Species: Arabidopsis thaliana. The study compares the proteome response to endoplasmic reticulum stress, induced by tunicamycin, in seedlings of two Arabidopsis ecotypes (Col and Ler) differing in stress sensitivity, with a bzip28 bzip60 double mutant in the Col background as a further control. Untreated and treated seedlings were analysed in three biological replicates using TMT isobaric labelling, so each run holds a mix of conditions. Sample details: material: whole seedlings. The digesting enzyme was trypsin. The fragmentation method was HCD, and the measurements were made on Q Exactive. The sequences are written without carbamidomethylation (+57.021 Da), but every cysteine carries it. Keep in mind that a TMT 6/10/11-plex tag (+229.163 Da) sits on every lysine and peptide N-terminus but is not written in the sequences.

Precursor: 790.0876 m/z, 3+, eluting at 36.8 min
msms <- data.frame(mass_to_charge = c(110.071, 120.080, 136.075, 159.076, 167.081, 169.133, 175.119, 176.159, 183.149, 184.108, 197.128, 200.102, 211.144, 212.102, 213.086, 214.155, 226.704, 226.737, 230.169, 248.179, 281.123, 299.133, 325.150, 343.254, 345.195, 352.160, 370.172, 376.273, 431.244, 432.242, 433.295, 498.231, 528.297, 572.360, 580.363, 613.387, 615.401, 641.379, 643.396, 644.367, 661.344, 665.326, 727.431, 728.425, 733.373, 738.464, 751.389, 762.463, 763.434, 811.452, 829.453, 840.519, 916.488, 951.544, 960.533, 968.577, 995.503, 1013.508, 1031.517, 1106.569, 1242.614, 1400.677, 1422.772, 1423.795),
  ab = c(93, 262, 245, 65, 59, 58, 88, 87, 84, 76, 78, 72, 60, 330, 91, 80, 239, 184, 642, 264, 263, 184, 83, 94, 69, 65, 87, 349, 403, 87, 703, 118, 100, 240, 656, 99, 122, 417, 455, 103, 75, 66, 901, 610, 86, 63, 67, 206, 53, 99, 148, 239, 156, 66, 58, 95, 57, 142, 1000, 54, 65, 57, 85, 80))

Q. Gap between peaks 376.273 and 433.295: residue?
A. Subtraction gives 57.022, which matches the residue mass of glycine (G) (57.021).

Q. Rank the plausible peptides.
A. SNPLSTSDPNSAQIFFGK, probability 0.99

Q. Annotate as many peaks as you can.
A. 120.080 = immonium F, 159.076 = internal SA, 183.149 = internal PL-CO, 184.108 = internal NP-CO, 200.102 = internal AQ, 211.144 = internal PL, 212.102 = internal NP, 213.086 = internal DP, 230.169 = cleaved tag, 281.123 = internal PNS-H2O, 299.133 = internal PNS, 352.160 = internal FFG, 370.172 = internal PNSA, 376.273 = y1, 431.244 = b2, 432.242 = b2 isotope, 433.295 = y2, 498.231 = internal PNSAQ, 528.297 = b3, 580.363 = y3, 613.387 = a4, 641.379 = b4, 727.431 = y4, 728.425 = y4 isotope, 811.452 = b6-H2O, 829.453 = b6, 840.519 = y5, 916.488 = b7, 951.544 = y6-NH3, 968.577 = y6, 1013.508 = b8-H2O, 1031.517 = b8, 1242.614 = b10, 1400.677 = b12